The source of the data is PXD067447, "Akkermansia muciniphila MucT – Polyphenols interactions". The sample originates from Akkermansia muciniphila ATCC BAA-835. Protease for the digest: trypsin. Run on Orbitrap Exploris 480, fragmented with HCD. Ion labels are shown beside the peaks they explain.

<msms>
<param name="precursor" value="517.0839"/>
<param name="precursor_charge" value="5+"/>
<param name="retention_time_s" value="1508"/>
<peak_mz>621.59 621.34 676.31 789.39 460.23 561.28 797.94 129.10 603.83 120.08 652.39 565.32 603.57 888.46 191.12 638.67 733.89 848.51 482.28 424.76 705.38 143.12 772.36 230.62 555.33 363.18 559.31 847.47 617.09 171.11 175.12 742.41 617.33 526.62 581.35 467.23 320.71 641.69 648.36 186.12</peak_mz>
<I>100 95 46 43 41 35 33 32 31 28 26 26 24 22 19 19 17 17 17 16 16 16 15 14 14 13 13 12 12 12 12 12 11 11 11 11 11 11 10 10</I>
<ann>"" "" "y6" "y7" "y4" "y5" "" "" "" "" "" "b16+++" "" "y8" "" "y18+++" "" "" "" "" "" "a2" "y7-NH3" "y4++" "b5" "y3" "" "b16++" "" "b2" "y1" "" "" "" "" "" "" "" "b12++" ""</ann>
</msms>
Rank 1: VADRLIGEGRVEVNGKVIDTPGMR 90%
PTMs: none; Calculated monoisotopic mass: 2580.3806 Da; Explained intensity: 37%; Bond coverage: 11 of 23; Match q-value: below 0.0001; Source protein: Pseudouridine synthase (Amuc_0242, B2UMD6); Protein's organism: Akkermansia muciniphila; Residues whose order the peaks leave open: V1-A2, D3-L5, G7-E12, V13-K16, G22-M23
Probable co-eluting peptide: AFEEHSPSGFEPVAVAVHR (4+), giving y4 482.28, y5 581.35, y6 652.39, y8 848.51